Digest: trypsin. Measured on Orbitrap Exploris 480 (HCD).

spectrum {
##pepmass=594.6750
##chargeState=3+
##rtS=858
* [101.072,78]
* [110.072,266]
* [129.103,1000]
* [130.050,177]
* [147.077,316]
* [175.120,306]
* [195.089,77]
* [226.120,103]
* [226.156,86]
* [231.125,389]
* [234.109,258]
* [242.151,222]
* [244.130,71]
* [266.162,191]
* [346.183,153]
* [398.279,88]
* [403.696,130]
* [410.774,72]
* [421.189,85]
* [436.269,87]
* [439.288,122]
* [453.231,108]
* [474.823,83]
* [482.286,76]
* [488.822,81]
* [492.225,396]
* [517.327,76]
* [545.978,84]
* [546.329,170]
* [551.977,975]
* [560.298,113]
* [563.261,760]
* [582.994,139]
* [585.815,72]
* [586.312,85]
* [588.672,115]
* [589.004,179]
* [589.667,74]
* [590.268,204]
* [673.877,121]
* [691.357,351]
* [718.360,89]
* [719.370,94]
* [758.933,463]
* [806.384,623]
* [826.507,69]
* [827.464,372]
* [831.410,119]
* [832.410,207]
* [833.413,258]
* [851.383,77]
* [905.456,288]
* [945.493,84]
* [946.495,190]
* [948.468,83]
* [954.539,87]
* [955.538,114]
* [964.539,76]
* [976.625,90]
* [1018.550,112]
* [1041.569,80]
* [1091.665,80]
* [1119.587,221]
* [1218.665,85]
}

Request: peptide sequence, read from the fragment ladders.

Precursor record: m/z 594.6750 | charge 3+ | neutral mass 1781.003 Da.

y-ion series, C-terminus onward, starting at 19.018 (water plus a proton):
y1 175.120: +156.102 = R
y3 421.189: +246.069 = a gap consistent with D + M
y4 492.225: +71.036 = A
y5 563.261: +71.036 = A
y6 691.357: +128.096 = K
y7 806.384: +115.027 = D
y8 905.456: +99.072 = V
y9 1018.550: +113.094 = L/I
y10 1119.587: +101.037 = T
y11 1218.665: +99.078 = V
Going from the last y ion to the whole peptide (MH+): 563.35 = residues not identified by this step

The b ions, taken from the N-terminus, build up from a proton (1.007):
b2 266.162: +265.155 = a gap consistent with H + K
b4 436.269: +170.107 = a gap consistent with A + V, or G + L/I
b? 976.625: +540.356 = residues not identified by this step
b? 1091.665: +115.040 = D

Between the cleavages of b 436.269 and y 1218.665, by the precursor mass: 128.08 = K

The steps fix [265.155 Da][170.107 Da]KVTLVDKAA[246.069 Da]R, where a mass stands for residues that they leave open. L stands for leucine or isoleucine, which have the same mass.

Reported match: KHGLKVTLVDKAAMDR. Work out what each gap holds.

KH weighs 265.154, for the gap of 265.155.
GL weighs 170.106, for the gap of 170.107.
MD weighs 246.067, for the gap of 246.069.
Total: 1780.998 Da calculated, 1781.003 Da from the precursor.

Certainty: 99%
Interpreted peaks: immonium H = 110.072 | y1 = 175.120 | HG internal = 195.089 | DK internal = 244.130 | b2 = 266.162 | y6++ = 346.183 | GLKV internal = 398.279 | y7++ = 403.696 | y3 = 421.189 | b4 = 436.269 | b8++ = 439.288 | y8++ = 453.231 | b9++ = 488.822 | y4 = 492.225 | b10++ = 546.329 | y15+++ = 551.977 | y10++ = 560.298 | y5 = 563.261 | precursor-H2O+++ = 588.672 | precursor-NH3+++ = 589.004 | y12++ = 673.877 | y6 = 691.357 | y14++ = 758.933 | y7 = 806.384 | y15++ = 827.464 | y8 = 905.456 | b9 = 976.625 | y9 = 1018.550 | b10 = 1091.665 | y10 = 1119.587 | y11 = 1218.665